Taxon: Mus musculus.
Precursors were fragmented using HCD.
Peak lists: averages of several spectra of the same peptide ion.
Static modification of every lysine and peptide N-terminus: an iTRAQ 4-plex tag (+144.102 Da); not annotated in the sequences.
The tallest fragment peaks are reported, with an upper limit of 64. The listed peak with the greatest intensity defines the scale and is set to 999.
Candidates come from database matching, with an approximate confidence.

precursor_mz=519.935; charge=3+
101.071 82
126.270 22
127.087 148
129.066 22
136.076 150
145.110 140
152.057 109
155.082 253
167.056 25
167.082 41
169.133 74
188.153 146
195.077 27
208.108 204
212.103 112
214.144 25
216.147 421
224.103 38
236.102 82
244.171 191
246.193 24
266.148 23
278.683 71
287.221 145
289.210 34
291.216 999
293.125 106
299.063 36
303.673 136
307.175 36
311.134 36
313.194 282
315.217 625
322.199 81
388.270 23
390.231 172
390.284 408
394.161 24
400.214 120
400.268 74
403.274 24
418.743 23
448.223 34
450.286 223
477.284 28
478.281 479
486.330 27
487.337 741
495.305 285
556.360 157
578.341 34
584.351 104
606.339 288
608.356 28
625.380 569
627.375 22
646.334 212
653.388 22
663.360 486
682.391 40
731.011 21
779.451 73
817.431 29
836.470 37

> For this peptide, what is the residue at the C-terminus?
Lysine, symbol K.

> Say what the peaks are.
y1 291.216, y2 390.284, y3 487.337, y3++ 244.171, y7++ 448.223, b1 216.147, b2 315.217, b3 478.281, b4 606.339, b5 663.360, b7 817.431, y4-H3PO4 556.360, y4-H3PO4++ 278.683, y5-H3PO4++ 322.199, b5-NH3 646.334, a1 188.153, a2 287.221, a3 450.286, a4 578.341, int(GP-CO) 127.087, int(GP) 155.082, int(GPG) 212.103, immonium Q 101.071, immonium Y 136.076, cleaved tag 145.110

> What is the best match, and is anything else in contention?
AVYQGPGSS(+79.97)PVK (near certain)